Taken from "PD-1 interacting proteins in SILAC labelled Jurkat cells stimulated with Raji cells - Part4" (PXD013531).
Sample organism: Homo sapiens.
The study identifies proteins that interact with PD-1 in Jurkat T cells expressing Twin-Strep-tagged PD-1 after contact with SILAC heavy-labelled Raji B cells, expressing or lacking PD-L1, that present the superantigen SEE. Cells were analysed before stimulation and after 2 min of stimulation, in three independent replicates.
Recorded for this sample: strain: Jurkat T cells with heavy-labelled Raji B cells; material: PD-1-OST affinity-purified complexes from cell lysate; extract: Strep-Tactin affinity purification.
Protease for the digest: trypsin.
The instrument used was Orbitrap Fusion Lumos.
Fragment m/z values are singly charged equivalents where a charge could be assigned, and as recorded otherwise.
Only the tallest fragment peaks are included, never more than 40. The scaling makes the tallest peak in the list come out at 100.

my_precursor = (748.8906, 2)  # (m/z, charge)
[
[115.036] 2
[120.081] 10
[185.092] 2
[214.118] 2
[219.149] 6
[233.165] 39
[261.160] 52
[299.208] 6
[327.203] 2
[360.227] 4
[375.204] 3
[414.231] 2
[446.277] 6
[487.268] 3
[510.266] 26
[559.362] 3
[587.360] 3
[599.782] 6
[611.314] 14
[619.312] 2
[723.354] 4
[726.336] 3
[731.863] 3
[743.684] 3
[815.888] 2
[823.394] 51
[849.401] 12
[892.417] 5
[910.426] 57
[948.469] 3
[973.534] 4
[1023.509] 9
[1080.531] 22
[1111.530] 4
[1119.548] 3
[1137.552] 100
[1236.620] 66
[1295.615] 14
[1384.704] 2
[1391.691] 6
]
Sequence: IFVGGLSPDTPEEK[Label:13C(6)15N(2)]
Match confidence: 0.99
Runners-up: none
Modified residues: a heavy SILAC label on K14
Chemical formula: C61[13C]6H105N13[15N]2O23
Calculated mass: 1495.7650 Da
Precursor mass error: +1.1 ppm
Intensity explained: 84%
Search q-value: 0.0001
Protein match: Heterogeneous nuclear ribonucleoprotein D0 (HNRNPD, Q14103)
Location: 184-197
Residues whose order the peaks leave open: I1-F2, P11-K14
Annotation: 120.08 is Imm-F, 185.09 is int SP, 214.12 is int VGG, 233.17 is a2, 261.16 is b2, 327.20 is int VGGL, 360.23 is b3, 510.27 is y4, 559.36 is a6, 587.36 is b6, 611.31 is y5, 726.34 is y6, 823.39 is y7, 892.42 is y8-18, 910.43 is y8, 1023.51 is y9, 1080.53 is y10, 1119.55 is y11-18, 1137.55 is y11, 1236.62 is y12